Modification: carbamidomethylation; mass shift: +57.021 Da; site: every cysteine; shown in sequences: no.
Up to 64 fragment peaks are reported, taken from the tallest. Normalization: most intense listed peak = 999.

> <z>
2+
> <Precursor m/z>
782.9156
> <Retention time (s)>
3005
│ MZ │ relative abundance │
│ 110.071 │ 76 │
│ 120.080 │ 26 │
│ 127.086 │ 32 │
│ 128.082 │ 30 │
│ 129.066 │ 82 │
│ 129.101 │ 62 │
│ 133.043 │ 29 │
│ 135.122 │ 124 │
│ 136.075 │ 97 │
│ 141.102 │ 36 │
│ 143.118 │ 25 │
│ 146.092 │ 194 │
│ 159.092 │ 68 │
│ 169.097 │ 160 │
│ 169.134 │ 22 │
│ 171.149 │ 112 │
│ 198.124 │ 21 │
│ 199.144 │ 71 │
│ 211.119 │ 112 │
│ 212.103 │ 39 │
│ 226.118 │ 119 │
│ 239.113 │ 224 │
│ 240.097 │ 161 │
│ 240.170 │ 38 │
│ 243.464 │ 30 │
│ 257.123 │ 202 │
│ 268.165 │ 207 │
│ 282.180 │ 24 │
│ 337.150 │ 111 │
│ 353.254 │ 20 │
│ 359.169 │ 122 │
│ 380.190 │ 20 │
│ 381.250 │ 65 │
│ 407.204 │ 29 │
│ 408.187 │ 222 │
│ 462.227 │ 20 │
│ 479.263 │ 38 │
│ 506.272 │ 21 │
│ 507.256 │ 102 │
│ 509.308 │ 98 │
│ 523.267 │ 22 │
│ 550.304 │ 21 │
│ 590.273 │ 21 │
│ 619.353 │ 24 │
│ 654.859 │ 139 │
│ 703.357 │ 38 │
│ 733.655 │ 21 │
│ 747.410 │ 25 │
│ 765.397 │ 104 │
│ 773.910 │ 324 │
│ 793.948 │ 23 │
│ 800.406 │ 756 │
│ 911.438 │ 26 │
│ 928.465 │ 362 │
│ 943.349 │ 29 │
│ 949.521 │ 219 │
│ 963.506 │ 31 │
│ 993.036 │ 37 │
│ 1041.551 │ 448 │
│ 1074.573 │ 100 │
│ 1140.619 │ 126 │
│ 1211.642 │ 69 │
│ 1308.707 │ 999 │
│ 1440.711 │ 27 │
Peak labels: 133.043 is Imm-C(cam); 141.102 is internal-PA-CO; 169.097 is internal-PA; 198.124 is internal-QP-CO; 226.118 is internal-QP; 239.113 is b(2)-H2O; 240.097 is b(2)-NH3; 257.123 is b(2); 268.165 is internal-PAV; 282.180 is internal-PLA; 337.150 is b(3)-NH3; 381.250 is internal-PAVL; 407.204 is b(4)-H2O; 408.187 is b(4)-NH3; 506.272 is b(5)-H2O; 507.256 is b(5)-NH3; 509.308 is internal-PAVLQ; 590.273 is y(5); 619.353 is b(6)-H2O; 654.859 is y(12)++; 703.357 is y(6); 747.410 is b(7)-H2O; 773.910 is p-H2O++; 800.406 is y(7); 911.438 is y(8)-NH3; 928.465 is y(8); 1041.551 is y(9); 1140.619 is y(10); 1211.642 is y(11); 1308.707 is y(12)
Candidates, best first:
1. QQPAVLQPLASCPR (very strong)
Calculated mass: 1563.8191 Da | Error: -1.6 ppm | Protein: Geranylgeranyl transferase type-2 subunit alpha (RABGGTA, Q92696) | Position in protein: 521-534 | Order not shown by the fragments: A10-R14

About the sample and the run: Source species: Homo sapiens. Conditions of this sample: strain: HCA2-hTert; material: primary fibroblasts; genotype: ATG7 knockout; treatment: heavy SILAC labeling (13C6 Arg, 13C6 Lys); time: 2 days of labeling; medium: SILAC MEM with 15% dialyzed FBS; setting: confluent quiescent culture. Fragmentation method: HCD.